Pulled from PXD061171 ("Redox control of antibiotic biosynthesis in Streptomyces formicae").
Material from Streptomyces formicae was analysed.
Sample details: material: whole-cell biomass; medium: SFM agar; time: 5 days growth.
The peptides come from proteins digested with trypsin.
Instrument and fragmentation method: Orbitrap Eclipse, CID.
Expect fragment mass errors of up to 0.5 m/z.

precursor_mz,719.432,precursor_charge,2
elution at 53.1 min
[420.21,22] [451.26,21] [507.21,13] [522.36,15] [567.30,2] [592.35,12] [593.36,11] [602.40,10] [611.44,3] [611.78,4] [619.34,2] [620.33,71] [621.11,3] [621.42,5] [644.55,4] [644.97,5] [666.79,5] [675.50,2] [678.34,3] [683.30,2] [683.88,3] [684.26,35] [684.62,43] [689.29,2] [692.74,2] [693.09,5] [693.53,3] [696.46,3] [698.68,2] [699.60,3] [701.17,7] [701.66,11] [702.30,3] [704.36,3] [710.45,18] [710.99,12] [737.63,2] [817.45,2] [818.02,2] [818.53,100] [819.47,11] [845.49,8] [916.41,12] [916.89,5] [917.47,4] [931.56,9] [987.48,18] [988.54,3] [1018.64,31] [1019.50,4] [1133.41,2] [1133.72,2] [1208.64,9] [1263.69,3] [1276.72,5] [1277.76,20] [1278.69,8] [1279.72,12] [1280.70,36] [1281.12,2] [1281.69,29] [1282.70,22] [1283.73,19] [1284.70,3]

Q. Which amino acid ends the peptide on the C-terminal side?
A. K, lysine.

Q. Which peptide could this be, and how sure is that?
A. [TMTpro]-DSLPQAAK[TMTpro] (very high)

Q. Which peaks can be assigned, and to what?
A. 451.26 is y1+; 522.36 is y2+; 593.36 is y3+; 818.53 is y5+; 931.56 is y6+; 1018.64 is y7+; 420.21 is b1+; 507.21 is b2+; 620.33 is b3+; 845.49 is b5+; 916.41 is b6+; 987.48 is b7+; 704.36 is y4-NH3+; 602.40 is b3-H2O+; 592.35 is a3+; 817.45 is a5+; 710.45 is p-H2O++; 819.47 is y5+ 13C; 988.54 is b7+ 13C; 1019.50 is y7+ 13C

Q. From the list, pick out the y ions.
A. y1, y2, y3, y5, y6 and y7.

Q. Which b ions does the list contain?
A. b1, b2, b3, b5, b6 and b7.

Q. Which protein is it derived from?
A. Ribosomal RNA small subunit methyltransferase H (rsmH, A0A291Q5L5), residues 193 to 200.

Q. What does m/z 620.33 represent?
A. The peak at m/z 620.33 comes from b3+, that is, the first 3 residues (DSL), charge 1+.